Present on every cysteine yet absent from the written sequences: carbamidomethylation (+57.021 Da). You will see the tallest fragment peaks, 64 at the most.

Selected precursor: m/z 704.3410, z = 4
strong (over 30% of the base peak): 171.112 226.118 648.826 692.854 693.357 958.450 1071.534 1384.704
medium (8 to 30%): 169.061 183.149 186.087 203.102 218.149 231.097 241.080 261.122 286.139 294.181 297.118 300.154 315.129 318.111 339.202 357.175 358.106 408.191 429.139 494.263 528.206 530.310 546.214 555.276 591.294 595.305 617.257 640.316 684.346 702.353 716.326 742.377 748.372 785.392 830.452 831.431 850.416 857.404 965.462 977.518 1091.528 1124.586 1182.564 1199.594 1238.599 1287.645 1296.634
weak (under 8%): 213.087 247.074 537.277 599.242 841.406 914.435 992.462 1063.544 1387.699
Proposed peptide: GLEMDAVAVTEEGQPYFFKGDHVFK
Match confidence: near certain
PTMs: none | Theoretical neutral mass: 2813.3371 Da | Precursor mass error: -0.8 ppm | Share of listed intensity explained: 40% | Backbone bonds with an ion: 14 of 24 | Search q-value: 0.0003 | Protein: Hemopexin (hpxa, A0A1S3PQV6) | Residues: 54-78 | Measured neutral mass: 2813.335 Da
Identified fragments: 171.112: b2, 286.139: DAV internal, 294.181: y2, 297.118: EGQ-H2O internal, 300.154: b3, 315.129: EGQ internal, 318.111: MDA internal, 357.175: DAVA internal, 408.191: PYF internal, 528.206: b5-H2O, 530.310: y4, 599.242: b6-H2O, 617.257: b6, 684.346: y6-H2O, 692.854: y11²⁺, 693.357: y11²⁺ M+1, 702.353: y6, 716.326: b7, 748.372: y12-NH3²⁺, 785.392: y13²⁺, 830.452: y7, 841.406: y14-NH3²⁺, 914.435: y15²⁺, 977.518: y8, 1124.586: y9, 1287.645: y10, 1384.704: y11

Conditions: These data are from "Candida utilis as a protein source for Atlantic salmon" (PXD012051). Sample organism: Salmo salar. Sample details: material: blood plasma. Enzyme used for proteolysis: trypsin. What were the spectra measured on? Q Exactive.